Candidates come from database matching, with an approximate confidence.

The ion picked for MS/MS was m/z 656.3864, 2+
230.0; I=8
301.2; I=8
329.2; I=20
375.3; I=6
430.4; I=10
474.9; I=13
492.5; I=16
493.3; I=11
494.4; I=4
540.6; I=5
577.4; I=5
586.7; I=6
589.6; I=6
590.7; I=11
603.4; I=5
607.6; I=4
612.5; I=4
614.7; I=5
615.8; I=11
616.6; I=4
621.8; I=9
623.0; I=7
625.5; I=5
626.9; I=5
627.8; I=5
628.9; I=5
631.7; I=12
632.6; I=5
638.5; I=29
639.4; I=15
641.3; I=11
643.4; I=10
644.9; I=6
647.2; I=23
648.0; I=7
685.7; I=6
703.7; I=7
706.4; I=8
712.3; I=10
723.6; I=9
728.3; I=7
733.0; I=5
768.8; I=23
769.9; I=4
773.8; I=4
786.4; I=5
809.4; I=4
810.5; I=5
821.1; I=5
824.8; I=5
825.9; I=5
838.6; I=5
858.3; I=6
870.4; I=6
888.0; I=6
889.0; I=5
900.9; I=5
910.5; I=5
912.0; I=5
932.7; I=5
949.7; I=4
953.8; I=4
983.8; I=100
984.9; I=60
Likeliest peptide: DGGVPLLATLLSR (prob. 0.98)
Modifications: none | Chemical formula: C58H102N16O18 | Mass error: +1.9 ppm | Bond coverage: 4 of 12 | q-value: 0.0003
Fragment ions:
230.0; I=8 b3
301.2; I=8 a4
329.2; I=20 b4
375.3; I=6 y3
430.4; I=10 none
474.9; I=13 none
492.5; I=16 y9(2+)
493.3; I=11 none
494.4; I=4 none
540.6; I=5 none
577.4; I=5 none
586.7; I=6 none
589.6; I=6 y5
590.7; I=11 none
603.4; I=5 none
607.6; I=4 none
612.5; I=4 none
614.7; I=5 none
615.8; I=11 none
616.6; I=4 none
621.8; I=9 none
623.0; I=7 none
625.5; I=5 none
626.9; I=5 none
627.8; I=5 none
628.9; I=5 none
631.7; I=12 none
632.6; I=5 none
638.5; I=29 none
639.4; I=15 none
641.3; I=11 none
643.4; I=10 y6-NH3
644.9; I=6 none
647.2; I=23 prec-H2O(2+)
648.0; I=7 none
685.7; I=6 none
703.7; I=7 none
706.4; I=8 none
712.3; I=10 none
723.6; I=9 b8
728.3; I=7 none
733.0; I=5 none
768.8; I=23 none
769.9; I=4 none
773.8; I=4 none
786.4; I=5 none
809.4; I=4 none
810.5; I=5 none
821.1; I=5 none
824.8; I=5 none
825.9; I=5 none
838.6; I=5 none
858.3; I=6 none
870.4; I=6 none
888.0; I=6 none
889.0; I=5 none
900.9; I=5 none
910.5; I=5 none
912.0; I=5 none
932.7; I=5 none
949.7; I=4 none
953.8; I=4 none
983.8; I=100 y9
984.9; I=60 y9 isotope

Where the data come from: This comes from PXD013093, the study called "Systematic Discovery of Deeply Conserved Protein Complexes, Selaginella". Source species: Selaginella moellendorffii. Recorded for this sample: run type: fraction series; material: green tissue; extract: native protein extract, size exclusion chromatography; fraction: SEC fraction 06. The sample was digested using trypsin. Instrument for these spectra: Orbitrap Fusion Lumos. Fragments were measured at unit resolution, so match them within 0.5 m/z.